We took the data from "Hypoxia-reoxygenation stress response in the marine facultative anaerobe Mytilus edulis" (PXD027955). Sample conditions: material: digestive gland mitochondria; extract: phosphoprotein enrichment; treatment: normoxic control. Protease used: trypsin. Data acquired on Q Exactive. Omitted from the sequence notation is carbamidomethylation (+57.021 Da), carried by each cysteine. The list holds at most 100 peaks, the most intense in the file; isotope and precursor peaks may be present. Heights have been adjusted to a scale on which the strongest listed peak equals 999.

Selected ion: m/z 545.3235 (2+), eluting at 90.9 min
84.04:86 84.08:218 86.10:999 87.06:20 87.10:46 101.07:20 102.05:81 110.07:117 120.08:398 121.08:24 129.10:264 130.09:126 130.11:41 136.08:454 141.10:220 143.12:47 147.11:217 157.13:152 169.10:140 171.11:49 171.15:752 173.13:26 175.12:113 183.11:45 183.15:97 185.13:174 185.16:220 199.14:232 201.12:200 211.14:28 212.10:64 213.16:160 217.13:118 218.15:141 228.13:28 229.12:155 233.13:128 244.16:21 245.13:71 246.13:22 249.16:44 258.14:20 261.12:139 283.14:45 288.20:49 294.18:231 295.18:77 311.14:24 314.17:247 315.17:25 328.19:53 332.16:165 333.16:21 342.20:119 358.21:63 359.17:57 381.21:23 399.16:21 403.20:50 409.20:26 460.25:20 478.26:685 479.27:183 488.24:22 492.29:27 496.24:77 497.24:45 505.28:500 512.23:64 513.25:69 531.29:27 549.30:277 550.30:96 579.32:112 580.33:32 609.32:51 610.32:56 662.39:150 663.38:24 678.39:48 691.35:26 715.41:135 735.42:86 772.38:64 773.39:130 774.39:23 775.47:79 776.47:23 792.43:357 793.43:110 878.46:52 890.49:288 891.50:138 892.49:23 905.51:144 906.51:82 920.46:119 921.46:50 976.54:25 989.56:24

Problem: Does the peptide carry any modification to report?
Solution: No, there is none to report.

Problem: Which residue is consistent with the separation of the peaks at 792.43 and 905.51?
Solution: They sit 113.08 apart, and that matches leucine or isoleucine (L/I) (residue mass 113.08).

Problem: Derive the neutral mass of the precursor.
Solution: 1088.632 Da, found by subtracting 1.00728 from the m/z and multiplying the difference by 2.

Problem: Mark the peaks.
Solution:
- 86.10: imm. L/I
- 87.10: imm. L/I M+1
- 120.08: imm. F
- 121.08: imm. F M+1
- 157.13: a2
- 175.12: y1
- 185.13: b2
- 228.13: int. LGG
- 258.14: int. VSA
- 492.29: y4
- 579.32: y5
- 580.33: y5 M+1
- 678.39: y6
- 735.42: y7
- 792.43: y8
- 793.43: y8 M+1
- 905.51: y9
- 906.51: y9 M+1
- 976.54: y10

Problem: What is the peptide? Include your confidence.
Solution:
- LALGGVSAFVR 0.98
Looks chimeric with: VVDLLAPYAK/2 at m/z 544.82, with y1 147.11, b2 199.14, y2 218.15, b3 314.17, y3 381.21, y4 478.26, y5 549.30, y6 662.39, y7 775.47, y8 890.49, y9 989.56